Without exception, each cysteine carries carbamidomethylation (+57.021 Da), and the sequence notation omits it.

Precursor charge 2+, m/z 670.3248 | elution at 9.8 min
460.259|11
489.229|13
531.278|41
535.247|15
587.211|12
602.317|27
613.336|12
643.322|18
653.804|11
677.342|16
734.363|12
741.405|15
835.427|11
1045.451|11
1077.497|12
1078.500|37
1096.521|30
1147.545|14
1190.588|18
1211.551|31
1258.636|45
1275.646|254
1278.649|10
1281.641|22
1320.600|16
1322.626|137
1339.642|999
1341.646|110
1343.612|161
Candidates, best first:
#1 KDSGFQM[+15.9949]NQLR: high
Mods: oxidation on M7
Chemical formula: C55H90N18O19S
Monoisotopic mass: 1338.6350 Da
Error: +0.0 ppm
Bonds covered: 4 of 10
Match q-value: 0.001
Protein match: Serotransferrin (TF, P02787)
Measured neutral mass: 1338.635 Da
Residues whose order the peaks leave open: S3-F5, M7-R11
Peak assignments: b5 (535.25), y5 (677.34), y6-CH4SO (741.41), y9-H2O (1078.50), y9 (1096.52), y10-CH4SO (1147.55), y10 (1211.55), p (1339.64)

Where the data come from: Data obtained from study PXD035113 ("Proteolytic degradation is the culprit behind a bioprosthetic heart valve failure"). Sampled organism(s): Homo sapiens. The proteins underwent trypsin digestion. Mass spectrometer: maXis.